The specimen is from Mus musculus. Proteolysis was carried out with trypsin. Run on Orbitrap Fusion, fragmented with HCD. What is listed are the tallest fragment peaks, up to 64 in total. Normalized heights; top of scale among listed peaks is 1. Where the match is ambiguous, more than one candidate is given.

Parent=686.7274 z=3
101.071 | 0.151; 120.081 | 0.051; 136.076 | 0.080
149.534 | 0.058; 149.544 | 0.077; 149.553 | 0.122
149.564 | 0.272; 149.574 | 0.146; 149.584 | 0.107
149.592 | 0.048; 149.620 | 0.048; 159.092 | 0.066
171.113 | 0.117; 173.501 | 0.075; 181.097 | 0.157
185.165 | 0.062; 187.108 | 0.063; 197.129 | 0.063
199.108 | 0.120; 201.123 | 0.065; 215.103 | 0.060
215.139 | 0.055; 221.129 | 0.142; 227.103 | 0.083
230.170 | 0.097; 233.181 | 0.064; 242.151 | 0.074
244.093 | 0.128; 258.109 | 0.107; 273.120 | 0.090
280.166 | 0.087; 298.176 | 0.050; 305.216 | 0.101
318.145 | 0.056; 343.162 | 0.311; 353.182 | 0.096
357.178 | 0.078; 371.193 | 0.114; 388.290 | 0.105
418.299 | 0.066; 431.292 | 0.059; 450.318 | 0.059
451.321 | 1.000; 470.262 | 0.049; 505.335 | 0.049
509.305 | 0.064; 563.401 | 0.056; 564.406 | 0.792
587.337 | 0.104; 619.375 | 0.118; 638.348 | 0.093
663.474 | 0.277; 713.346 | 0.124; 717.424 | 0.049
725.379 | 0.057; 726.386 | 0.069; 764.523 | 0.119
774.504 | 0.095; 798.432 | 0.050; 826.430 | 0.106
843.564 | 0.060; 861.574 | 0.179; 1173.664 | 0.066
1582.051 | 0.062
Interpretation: VDQIQEIVTGNPTVIK[+304.2071] (very strong)
Modified residues: a TMTpro tag on K16; Calculated monoisotopic mass: 2057.1693 Da; Intensity explained: 62%; Bonds covered: 9 of 15; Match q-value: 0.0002; Protein: Ras GTPase-activating-like protein IQGAP1 (Iqgap1, Q9JKF1); Location: 1038-1053; Organism: Mus musculus; Order not shown by the fragments: V1-D2, I4-E6, V8-N11
Ion assignments:
451.321  y1
564.406  y2
343.162  b3
663.474  y3
861.574  y5
181.097  int PT-H2O
101.071  immonium Q
244.093  int DQ
713.346  b6
199.108  int PT
764.523  y4
171.113  int PT-CO
371.193  int IQE
258.109  int QE
826.430  b7
305.216  tag ion
353.182  int IQE-H2O
273.120  int TGN
280.166  int PTV-H2O
357.178  int DQI
242.151  int QI
201.123  int VT
187.108  a2
215.103  b2
843.564  y5-H2O
431.292  y5++
298.176  int PTV
798.432  a7
470.262  int QEIV